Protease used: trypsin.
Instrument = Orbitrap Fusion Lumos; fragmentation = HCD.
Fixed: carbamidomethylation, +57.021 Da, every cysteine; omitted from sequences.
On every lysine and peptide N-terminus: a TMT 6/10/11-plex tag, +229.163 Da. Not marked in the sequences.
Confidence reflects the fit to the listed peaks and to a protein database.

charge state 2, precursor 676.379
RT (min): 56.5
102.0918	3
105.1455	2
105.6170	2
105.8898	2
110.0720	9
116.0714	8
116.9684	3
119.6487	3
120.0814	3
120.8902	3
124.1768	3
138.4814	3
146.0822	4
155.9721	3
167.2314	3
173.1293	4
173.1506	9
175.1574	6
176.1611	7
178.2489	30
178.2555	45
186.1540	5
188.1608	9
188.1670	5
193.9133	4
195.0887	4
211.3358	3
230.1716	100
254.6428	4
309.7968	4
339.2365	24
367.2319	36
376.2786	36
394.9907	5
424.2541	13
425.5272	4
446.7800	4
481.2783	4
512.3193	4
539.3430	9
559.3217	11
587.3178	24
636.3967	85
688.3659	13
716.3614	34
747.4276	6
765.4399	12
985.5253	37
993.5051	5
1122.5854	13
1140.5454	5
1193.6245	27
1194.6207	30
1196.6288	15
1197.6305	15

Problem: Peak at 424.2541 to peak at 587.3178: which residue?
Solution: Between the peaks lies a gap of 163.0637, matching tyrosine (Y), for which the residue mass is 163.0633.

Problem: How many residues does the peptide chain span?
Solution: It has 7 residues.

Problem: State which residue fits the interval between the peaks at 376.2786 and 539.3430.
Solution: The interval measures 163.0644 and matches tyrosine (Y), residue mass 163.0633.

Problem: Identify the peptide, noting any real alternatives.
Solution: HGYEPYK
Estimated confidence: secure

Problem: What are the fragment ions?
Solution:
110.0720  immonium H
230.1716  tag ion
339.2365  a(1)
367.2319  b(1)
376.2786  y(1)
424.2541  b(2)
539.3430  y(2)
559.3217  a(3)
587.3178  b(3)
636.3967  y(3)
688.3659  a(4)
716.3614  b(4)
747.4276  y(4)-H2O
765.4399  y(4)
985.5253  y(6)